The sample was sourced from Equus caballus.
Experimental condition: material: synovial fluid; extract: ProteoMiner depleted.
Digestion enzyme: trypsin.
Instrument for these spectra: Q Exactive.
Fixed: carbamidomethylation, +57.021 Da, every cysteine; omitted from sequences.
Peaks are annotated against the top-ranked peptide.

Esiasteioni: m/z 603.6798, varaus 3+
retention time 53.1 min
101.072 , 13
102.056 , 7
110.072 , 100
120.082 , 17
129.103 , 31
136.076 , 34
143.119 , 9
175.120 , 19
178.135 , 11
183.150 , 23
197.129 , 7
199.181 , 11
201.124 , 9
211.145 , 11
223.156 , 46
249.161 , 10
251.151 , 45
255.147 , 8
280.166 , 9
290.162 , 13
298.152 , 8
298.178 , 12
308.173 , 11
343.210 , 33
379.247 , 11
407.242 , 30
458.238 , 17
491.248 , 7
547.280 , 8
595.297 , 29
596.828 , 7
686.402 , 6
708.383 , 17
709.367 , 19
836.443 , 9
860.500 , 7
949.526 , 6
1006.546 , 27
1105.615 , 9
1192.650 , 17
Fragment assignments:
mz,ion
175.120,y1
343.210,y3
458.238,y4
595.297,y5
298.152,y5^2+
708.383,y6
836.443,y7
949.526,y8
1006.546,y9
1105.615,y10
1192.650,y11
596.828,y11^2+
251.151,b2
308.173,b3
407.242,b4
860.500,b9
255.147,y2-NH3
290.162,b3-H2O
686.402,b7-H2O
223.156,a2
379.247,a4
183.150,int(PL-CO)
197.129,int(VP)
201.124,int(LS)
211.145,int(PL)
280.166,int(PLS-H2O)
298.178,int(PLS)
101.072,imm Q
110.072,imm H
Top candidate: HLGVPLSVGLQLHDAPR (very strong)
Mods: none
Molecular formula: C81H133N25O22
Mass error: +6.6 ppm
Intensity explained: 77%
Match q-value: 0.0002
Neutral mass: 1808.018 Da
Peptide ends: one end was not made by the enzyme
Stretches of unproven order: H1-L2, P5-L6, A15-P16